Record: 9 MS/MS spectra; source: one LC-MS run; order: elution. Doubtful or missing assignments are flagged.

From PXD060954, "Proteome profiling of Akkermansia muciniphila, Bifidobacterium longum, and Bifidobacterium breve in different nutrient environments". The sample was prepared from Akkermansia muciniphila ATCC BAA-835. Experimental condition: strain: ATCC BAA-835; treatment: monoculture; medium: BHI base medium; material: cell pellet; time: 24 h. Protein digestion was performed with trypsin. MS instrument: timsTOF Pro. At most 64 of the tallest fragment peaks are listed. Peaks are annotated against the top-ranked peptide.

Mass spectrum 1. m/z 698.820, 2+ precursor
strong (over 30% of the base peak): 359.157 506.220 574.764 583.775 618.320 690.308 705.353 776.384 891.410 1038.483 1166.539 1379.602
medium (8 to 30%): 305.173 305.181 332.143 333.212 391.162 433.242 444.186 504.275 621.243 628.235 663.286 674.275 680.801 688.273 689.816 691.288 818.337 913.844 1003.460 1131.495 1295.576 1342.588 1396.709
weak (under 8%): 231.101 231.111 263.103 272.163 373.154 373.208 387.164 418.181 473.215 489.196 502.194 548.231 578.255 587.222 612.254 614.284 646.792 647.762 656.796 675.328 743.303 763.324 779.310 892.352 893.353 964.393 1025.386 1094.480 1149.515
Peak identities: 305.181 is y3 +TGK; 433.242 is y4 +Q; 504.275 is y5 +A; 618.320 is y6 +N; 705.353 is y7 +S; 776.384 is y8 +A; 891.410 is y9 +D; 1038.483 is y10 +F; 1166.539 is y11 +Q; 583.775 is y11(2+); 1295.576 is y12 +E; 231.101 is b2 +TE; 359.157 is b3 +Q; 506.220 is b4 +F; 621.243 is b5 +D; 779.310 is b7 +AS; 893.353 is b8 +N; 964.393 is b9 +A; 1149.515 is y11-NH3; 574.764 is y11-H2O(2+); 489.196 is b4-NH3; 674.275 is b6-H2O; 689.816 is precursor-H2O(2+); 690.308 is precursor-NH3(2+); 263.103 is internal FD; 391.162 is internal QFD
Peptide: TEQFDASNAQTGK
Est. probability: 0.99
Peptide ends: one end was not made by the enzyme | Residues the ladder does not order: T11-K13

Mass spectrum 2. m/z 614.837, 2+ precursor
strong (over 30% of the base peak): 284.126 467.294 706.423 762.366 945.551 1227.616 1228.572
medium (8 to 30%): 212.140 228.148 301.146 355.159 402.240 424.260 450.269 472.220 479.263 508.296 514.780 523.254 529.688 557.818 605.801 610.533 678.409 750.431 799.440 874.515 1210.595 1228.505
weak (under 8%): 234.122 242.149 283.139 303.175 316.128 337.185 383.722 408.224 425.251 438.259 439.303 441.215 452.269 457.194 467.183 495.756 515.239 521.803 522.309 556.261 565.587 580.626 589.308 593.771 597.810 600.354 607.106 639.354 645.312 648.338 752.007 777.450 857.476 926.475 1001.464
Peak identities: 284.126 is y3 +PAN(-nh3); 355.159 is y4 +A; 523.254 is y6 +PA; 762.366 is y9 +PAA; 467.294 is b5; 706.423 is b8 +PAA; 402.240 is b9(2+) +P; 874.515 is b10 +A; 945.551 is b11 +A; 521.803 is b12(2+) +P; 450.269 is b5-NH3; 857.476 is b10-NH3; 439.303 is a5; 337.185 is internal PAAP; 408.224 is internal PAAPA; 479.263 is internal PAAPAA; 522.309 is b12(2+) iso1
Peptide: KAPAVPAAPAAPAN(-nh3)
Est. probability: 0.40

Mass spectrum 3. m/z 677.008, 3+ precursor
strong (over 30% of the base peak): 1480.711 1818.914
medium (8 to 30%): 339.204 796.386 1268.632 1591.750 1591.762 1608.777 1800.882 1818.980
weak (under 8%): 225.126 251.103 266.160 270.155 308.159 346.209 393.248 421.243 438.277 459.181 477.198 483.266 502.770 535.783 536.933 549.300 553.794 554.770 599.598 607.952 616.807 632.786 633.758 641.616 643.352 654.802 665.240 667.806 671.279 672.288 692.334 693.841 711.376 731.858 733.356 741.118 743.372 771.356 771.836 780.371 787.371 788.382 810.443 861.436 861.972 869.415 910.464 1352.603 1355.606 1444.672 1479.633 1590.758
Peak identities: 346.209 is y4; 483.266 is y5 +H; 711.376 is y7 +LD; 810.443 is y8 +V; 502.770 is y10(2+) +GH; 1268.632 is y12 +YT; 692.334 is y13(2+) +D; 1480.711 is y14 +P; 1608.777 is y15 +Q; 861.436 is y16(2+) +I; 1818.914 is y17 +P; 308.159 is b3 +(pyro)-EVP; 421.243 is b4 +I; 549.300 is b5 +Q; 731.858 is y14-H2O(2+); 1590.758 is y15-H2O; 1591.750 is y15-NH3; 796.386 is y15-NH3(2+); 1800.882 is y17-H2O; 743.372 is b7-H2O; 869.415 is b16-NH3(2+); 393.248 is a4; 339.204 is internal PIQ; 477.198 is internal PDYT; 671.279 is internal PDYTGH; 1591.762 is y15-H2O iso1
Peptide: (pyro)-EVPIQPDYTGHVLDHAGAK
Est. probability: 0.70

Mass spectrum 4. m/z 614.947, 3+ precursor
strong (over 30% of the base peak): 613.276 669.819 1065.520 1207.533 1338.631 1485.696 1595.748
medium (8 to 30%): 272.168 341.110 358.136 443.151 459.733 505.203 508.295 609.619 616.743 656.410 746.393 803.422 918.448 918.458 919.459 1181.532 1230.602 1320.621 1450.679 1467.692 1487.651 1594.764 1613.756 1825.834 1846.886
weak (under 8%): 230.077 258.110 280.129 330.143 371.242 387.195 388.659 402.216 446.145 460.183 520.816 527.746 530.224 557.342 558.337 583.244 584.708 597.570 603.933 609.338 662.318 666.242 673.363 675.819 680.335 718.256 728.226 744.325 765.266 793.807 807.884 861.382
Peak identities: 272.168 is y2 +PR; 371.242 is y3 +V; 508.295 is y4 +H; 609.338 is y5 +T; 746.393 is y6 +H; 803.422 is y7 +G; 402.216 is y7(2+); 918.458 is y8 +N(deam); 459.733 is y8(2+); 1065.520 is y9 +F; 613.276 is y10(2+) +C(cam); 1338.631 is y11 +L; 669.819 is y11(2+); 1485.696 is y12 +F; 1613.756 is y13 +Q; 230.077 is b2 +DN; 358.136 is b3 +Q; 505.203 is b4 +F; 1207.533 is y10-H2O; 1320.621 is y11-H2O; 1467.692 is y12-H2O; 1595.748 is y13-H2O; 341.110 is b3-NH3; 330.143 is a3; 919.459 is y8 iso1
Peptide: DNQFLC(cam)FN(deam)GHTHVPR
Est. probability: 0.99
Residues the ladder does not order: D1-N2, P14-R15

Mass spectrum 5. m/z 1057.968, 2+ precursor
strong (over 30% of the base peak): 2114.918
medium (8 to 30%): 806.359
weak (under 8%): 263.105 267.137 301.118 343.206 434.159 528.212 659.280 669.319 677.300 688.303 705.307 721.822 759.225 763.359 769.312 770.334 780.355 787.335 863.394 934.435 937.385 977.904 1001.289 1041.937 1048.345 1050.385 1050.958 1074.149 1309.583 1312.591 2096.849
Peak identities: 863.394 is y7; 934.435 is y8 +A; 1309.583 is y11 +PDY; 705.307 is b6; 806.359 is b7 +T; 2114.918 is precursor
Peptide: IEM(ox)DSLTPDYATPW(diox)NTGR
Est. probability: 0.35

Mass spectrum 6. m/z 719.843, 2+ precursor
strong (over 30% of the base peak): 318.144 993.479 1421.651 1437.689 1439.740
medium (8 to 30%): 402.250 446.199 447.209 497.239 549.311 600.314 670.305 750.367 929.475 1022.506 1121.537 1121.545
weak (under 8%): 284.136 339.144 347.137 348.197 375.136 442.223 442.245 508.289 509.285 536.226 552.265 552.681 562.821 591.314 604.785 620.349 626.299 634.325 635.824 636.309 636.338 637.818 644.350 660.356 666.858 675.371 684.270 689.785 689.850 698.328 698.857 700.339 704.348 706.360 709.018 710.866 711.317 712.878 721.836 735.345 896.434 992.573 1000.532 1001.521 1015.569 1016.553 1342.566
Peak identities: 549.311 is y4; 620.349 is y5 +A; 896.434 is y7 +EM(ox); 993.479 is y8 +P; 497.239 is y8(2+); 1121.537 is y9 +Q; 670.305 is y10(2+) +W(diox); 318.144 is b2 +VW(diox); 446.199 is b3 +Q; 929.475 is y8-CH4SO; 552.265 is y9-H2O(2+)
Peptide: VW(diox)QPEM(ox)AFLNR
Est. probability: 0.90
Residues the ladder does not order: E5-M6, F8-R11

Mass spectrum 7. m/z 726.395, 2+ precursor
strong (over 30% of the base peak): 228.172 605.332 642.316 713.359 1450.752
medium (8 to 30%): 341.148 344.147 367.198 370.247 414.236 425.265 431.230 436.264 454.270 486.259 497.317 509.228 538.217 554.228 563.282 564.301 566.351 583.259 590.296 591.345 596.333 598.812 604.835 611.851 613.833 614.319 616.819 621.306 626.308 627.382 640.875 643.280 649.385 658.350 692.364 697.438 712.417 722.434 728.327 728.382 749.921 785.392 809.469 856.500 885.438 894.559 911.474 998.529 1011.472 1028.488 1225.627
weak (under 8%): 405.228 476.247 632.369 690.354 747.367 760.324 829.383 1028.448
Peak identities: 642.316 is y6; 713.359 is y7 +A; 885.438 is y9 +TA; 998.529 is y10 +L; 604.835 is y12(2+) +PI; 566.351 is b5; 809.469 is b8 +TAA; 596.333 is y12-NH3(2+); 649.385 is b6-H2O; 605.332 is y12(2+) iso1
Peptide: ELPILTAAPSPADR via the M+1 peak
Est. probability: 0.75

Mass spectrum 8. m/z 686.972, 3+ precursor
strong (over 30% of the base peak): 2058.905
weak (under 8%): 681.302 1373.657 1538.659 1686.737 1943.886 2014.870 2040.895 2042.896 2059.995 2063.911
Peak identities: none made
Peptide: no reliable match

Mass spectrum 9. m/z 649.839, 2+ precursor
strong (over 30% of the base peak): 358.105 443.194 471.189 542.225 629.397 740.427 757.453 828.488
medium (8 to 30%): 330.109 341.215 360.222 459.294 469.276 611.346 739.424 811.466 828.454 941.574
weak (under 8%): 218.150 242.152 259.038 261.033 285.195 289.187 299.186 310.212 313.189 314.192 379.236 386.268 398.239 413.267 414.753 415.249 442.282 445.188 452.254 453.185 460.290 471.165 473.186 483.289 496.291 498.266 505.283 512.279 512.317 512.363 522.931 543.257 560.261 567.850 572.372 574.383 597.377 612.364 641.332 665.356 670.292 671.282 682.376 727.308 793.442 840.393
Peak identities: 218.150 is y2 +AK; 289.187 is y3 +A; 360.222 is y4 +A; 459.294 is y5 +V; 572.372 is y6 +I; 629.397 is y7 +G; 757.453 is y8 +Q; 379.236 is y8(2+); 828.488 is y9 +A; 414.753 is y9(2+); 941.574 is y10 +I; 259.038 is b2 +C(pyrocam)D; 358.105 is b3 +V; 471.189 is b4 +I; 542.225 is b5 +A; 670.292 is b6 +Q; 727.308 is b7 +G; 840.393 is b8 +I; 612.364 is y7-NH3; 740.427 is y8-NH3; 811.466 is y9-NH3; 512.317 is y11-NH3(2+); 453.185 is b4-H2O; 330.109 is a3; 443.194 is a4; 641.332 is precursor-NH3(2+); 242.152 is internal VAA; 313.189 is internal IAQ; 341.215 is internal GIVA; 398.239 is internal QGIV
Peptide: C(pyrocam)DVIAQGIVAAAK
Est. probability: 0.75